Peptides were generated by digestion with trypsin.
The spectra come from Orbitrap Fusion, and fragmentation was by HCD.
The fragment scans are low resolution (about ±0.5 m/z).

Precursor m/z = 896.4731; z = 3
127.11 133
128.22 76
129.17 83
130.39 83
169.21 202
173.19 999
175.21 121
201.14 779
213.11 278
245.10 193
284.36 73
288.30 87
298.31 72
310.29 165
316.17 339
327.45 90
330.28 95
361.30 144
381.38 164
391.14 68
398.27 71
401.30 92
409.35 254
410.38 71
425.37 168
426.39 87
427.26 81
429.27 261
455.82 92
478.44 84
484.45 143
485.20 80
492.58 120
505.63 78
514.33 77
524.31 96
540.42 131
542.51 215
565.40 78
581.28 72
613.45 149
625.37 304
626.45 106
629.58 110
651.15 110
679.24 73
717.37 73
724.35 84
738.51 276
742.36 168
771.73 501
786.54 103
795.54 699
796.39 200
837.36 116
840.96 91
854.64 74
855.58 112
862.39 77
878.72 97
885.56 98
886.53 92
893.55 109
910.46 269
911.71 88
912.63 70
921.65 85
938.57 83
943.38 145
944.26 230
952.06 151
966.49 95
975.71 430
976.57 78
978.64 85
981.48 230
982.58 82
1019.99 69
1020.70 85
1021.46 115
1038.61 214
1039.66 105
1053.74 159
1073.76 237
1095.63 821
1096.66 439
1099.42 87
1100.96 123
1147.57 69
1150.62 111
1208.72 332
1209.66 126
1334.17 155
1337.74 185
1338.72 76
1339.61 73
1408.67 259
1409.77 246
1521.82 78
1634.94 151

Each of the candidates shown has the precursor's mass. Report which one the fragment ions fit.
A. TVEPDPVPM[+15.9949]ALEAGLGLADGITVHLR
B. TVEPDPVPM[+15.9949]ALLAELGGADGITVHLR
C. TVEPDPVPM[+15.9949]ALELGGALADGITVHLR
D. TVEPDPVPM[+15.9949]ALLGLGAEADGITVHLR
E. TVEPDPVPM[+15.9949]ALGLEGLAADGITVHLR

It's B: TVEPDPVPM[+15.9949]ALLAELGGADGITVHLR.

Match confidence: near certain, 99%
Assignments: 175.21 is y1 +R; 288.30 is y2 +L; 425.37 is y3 +H; 625.37 is y5 +TV; 738.51 is y6 +I; 795.54 is y7 +G; 398.27 is y7++; 910.46 is y8 +D; 455.82 is y8++; 981.48 is y9 +A; 1038.61 is y10 +G; 1095.63 is y11 +G; 1208.72 is y12 +L; 1337.74 is y13 +E; 1408.67 is y14 +A; 1521.82 is y15 +L; 1634.94 is y16 +L; 201.14 is b2 +TV; 330.28 is b3 +E; 893.55 is y8-NH3; 173.19 is a2; 514.33 is a5; 524.31 is y4 or b5-H2O; 966.49 is b20-H2O++ or y19-H2O++; 975.71 is y19++ or b20++; 1073.76 is y21++ or b22-H2O++; 626.45 is y5 M+1; 796.39 is y7 M+1; 1039.66 is y10 M+1; 1096.66 is y11 M+1; 1209.66 is y12 M+1; 1338.72 is y13 M+1; 1409.77 is y14 M+1